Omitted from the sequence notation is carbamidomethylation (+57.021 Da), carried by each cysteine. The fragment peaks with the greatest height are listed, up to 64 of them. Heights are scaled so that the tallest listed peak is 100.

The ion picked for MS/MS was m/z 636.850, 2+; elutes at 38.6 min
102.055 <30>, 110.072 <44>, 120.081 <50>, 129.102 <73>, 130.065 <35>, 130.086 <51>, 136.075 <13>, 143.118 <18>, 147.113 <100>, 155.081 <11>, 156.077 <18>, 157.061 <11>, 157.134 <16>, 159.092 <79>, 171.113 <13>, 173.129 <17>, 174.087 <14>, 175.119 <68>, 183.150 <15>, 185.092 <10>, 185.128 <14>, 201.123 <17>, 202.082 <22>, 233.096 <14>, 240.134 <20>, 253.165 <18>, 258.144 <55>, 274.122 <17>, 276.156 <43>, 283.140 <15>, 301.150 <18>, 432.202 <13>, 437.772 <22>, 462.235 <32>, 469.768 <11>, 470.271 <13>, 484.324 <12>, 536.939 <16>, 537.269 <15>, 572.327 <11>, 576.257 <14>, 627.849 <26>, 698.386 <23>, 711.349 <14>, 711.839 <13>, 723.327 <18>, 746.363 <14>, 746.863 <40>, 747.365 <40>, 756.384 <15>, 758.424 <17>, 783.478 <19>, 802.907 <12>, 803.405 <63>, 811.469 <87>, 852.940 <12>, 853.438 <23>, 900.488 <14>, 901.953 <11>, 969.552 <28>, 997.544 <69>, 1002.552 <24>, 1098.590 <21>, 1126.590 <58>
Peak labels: 147.113 is y1 +K; 276.156 is y2 +E; 462.235 is y3 +W; 572.327 is y9^2+; 470.271 is b4; 698.386 is b6 +EV; 811.469 is b7 +L; 997.544 is b8 +W; 1126.590 is b9 +E; 129.102 is y1-H2O; 130.086 is y1-NH3; 258.144 is y2-H2O; 102.055 is a1; 783.478 is a7; 969.552 is a8; 1098.590 is a9; 627.849 is precursor-H2O^2+; 159.092 is immonium W
Best candidate: EALREVLWEK (0.99)
Elemental formula: C58H93N15O17 | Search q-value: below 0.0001 | Source protein: Glycosyl transferase (FRAAL1237, Q0RRC2) | Position in protein: 186-195 | Species: Frankia alni

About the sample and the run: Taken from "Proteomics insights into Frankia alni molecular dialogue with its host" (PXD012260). Sample: Frankia alni ACN14a. The protease here was trypsin. Which instrument? Q Exactive.